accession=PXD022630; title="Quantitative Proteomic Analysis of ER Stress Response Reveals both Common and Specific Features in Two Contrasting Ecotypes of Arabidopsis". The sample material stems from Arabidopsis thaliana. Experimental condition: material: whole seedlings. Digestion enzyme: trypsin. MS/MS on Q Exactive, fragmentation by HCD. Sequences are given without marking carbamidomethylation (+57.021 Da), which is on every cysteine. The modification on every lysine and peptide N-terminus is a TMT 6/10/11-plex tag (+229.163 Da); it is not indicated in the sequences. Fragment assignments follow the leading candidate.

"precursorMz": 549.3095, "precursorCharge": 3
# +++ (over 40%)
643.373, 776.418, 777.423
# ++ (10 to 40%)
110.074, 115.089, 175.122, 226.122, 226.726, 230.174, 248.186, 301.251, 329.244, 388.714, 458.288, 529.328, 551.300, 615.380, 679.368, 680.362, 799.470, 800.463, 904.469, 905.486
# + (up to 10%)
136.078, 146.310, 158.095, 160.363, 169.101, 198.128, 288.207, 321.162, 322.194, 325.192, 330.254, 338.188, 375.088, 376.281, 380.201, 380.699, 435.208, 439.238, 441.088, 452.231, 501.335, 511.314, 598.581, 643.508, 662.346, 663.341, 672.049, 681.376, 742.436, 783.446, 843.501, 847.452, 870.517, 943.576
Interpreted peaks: 175.12 y1 +R | 338.19 y2 +Y | 452.23 y3 +N | 551.30 y4 +V | 679.37 y5 +Q | 776.42 y6 +P | 388.71 y6++ | 847.45 y7 +A | 904.47 y8 +G | 329.24 b1 +V | 458.29 b2 +E | 529.33 b3 +A | 643.37 b4 +N | 742.44 b5 +V | 799.47 b6 +G | 870.52 b7 +A | 158.10 y1-NH3 | 321.16 y2-NH3 | 435.21 y3-NH3 | 662.35 y5-NH3 | 380.20 y6-NH3++ | 511.31 b3-H2O | 301.25 a1 | 501.34 a3 | 615.38 a4 | 169.10 int(AP) | 198.13 int(PQ-CO) | 226.12 int(PQ) | 325.19 int(PQV) | 439.24 int(PQVN) | 136.08 imm. Y | 230.17 intact tag | 330.25 b1 M+1 | 663.34 y5-NH3 M+1
Assignment: VEANVGAPQVNYR [0.99]
Precursor error: +17.0 ppm; Bonds covered: 12 of 12; Observed mass: 1644.907 Da; Stretches of unproven order: none